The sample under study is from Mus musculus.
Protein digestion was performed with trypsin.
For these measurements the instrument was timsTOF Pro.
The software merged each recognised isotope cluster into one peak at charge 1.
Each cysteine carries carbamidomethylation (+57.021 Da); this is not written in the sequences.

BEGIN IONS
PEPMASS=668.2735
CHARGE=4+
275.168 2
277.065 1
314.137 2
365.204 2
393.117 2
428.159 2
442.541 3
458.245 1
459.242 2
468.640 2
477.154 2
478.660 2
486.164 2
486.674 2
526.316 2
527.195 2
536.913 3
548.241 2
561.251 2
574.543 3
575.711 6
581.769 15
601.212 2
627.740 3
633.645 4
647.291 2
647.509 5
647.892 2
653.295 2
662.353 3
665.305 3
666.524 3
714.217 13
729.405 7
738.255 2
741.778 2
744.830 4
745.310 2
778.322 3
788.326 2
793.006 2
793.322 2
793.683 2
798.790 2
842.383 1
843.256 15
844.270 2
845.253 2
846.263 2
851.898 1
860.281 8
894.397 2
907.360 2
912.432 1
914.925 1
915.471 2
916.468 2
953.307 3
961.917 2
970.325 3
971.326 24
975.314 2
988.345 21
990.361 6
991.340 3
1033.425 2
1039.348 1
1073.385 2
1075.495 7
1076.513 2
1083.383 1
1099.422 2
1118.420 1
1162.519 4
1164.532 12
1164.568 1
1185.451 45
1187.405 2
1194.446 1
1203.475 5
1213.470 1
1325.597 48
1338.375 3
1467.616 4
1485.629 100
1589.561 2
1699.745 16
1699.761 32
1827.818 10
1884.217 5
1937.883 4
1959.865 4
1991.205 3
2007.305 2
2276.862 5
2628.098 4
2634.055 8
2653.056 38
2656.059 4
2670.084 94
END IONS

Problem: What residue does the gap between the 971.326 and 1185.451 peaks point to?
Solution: Observed 214.125, residue mass 214.132, matched to lysine (K) with hydroxyisobutyrylation.

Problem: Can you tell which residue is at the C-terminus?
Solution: The residue is lysine (K).

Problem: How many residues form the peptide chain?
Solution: 21 amino acid residues.

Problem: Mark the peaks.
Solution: {"y2 +QK": 275.168, "y6": 729.405, "y6++": 365.204, "y8 +GE": 915.471, "y8++": 458.245, "y9 +C": 1075.495, "y10 +S": 1162.519, "y10++": 581.769, "y11 +Y": 1325.597, "y11+++": 442.541, "y12 +C": 1485.629, "y13 +K[hydroxyisobutyryl]": 1699.761, "y14 +Q": 1827.818, "b6": 714.217, "b7 +E": 843.256, "b8 +Q": 971.326, "b8++": 486.164, "b9 +K[hydroxyisobutyryl]": 1185.451, "b15+++": 647.892, "b17++ +FG": 1073.385, "y12-H2O": 1467.616, "b8-H2O": 953.307, "b8-H2O++": 477.154, "parent": 2670.084, "y8 isotope": 916.468}

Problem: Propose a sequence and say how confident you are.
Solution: DCDHADEQK[hydroxyisobutyryl]CYSCGEFGHIQK
Confidence in the match: probable

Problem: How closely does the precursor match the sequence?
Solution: theoretical_mz=668.2718; error=+2.5 ppm.

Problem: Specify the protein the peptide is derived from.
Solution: CCHC-type zinc finger nucleic acid binding protein (Cnbp, P53996), residues 111 to 131.

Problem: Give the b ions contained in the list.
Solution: b6, b7, b8, b9, b15 and b17.